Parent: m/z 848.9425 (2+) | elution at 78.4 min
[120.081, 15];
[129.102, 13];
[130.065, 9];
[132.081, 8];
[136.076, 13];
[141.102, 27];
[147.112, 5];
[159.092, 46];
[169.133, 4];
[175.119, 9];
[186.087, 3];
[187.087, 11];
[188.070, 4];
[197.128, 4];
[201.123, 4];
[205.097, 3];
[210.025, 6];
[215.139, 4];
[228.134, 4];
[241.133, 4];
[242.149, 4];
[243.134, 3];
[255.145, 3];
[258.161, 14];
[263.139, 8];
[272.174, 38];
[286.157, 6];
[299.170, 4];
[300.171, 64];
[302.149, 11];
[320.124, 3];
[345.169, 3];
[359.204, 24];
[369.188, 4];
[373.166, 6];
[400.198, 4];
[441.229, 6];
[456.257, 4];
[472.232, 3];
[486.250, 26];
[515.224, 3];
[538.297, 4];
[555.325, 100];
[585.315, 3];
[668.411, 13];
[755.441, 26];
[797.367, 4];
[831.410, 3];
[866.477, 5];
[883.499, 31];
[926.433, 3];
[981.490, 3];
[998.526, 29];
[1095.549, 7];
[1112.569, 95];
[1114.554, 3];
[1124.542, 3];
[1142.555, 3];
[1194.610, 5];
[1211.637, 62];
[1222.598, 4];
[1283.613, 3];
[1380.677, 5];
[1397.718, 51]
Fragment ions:
175.119: y1 +R
272.174: y2 +P
359.204: y3 +S
555.325: y5 +PV
668.411: y6 +L
755.441: y7 +S
883.499: y8 +Q
998.526: y9 +N[Deamidated]
1112.569: y10 +N
1211.637: y11 +V
1397.718: y12 +W
300.171: b2 +LW
486.250: b3 +W
585.315: b4 +V
1142.555: b9
255.145: y2-NH3
538.297: y5-NH3
866.477: y8-NH3
1095.549: y10-NH3
1194.610: y11-NH3
797.367: b6-NH3
1124.542: b9-H2O
1222.598: b10-NH3
169.133: PV-CO internal
197.128: PV internal
201.123: SL internal
258.161: WV-CO internal
286.157: WV internal
345.169: WW-CO internal
373.166: WW internal
400.198: WVN internal
472.232: WWV internal
515.224: WVNN[Deamidated] internal
159.092: Imm-W
Best candidate: LWWVNN[Deamidated]QSLPVSPR - high, 99%
Modified residues: deamidation on N6 | Chemical formula: C79H117N21O21 | Monoisotopic mass: 1695.8733 Da | Mass error: -1.7 ppm | Bonds covered: 11 of 13 | Protein's organism: Homo sapiens | Neutral mass: 1695.870 Da | Residues whose order the peaks leave open: L1-W2, P10-V11

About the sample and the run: The material is from Homo sapiens. Conditions of this sample: material: lung tissue; clinical group: lung adenocarcinoma tumor; method: nanoLC-MS/MS, Q Exactive Plus, data-dependent, label-free. Fragmentation by HCD.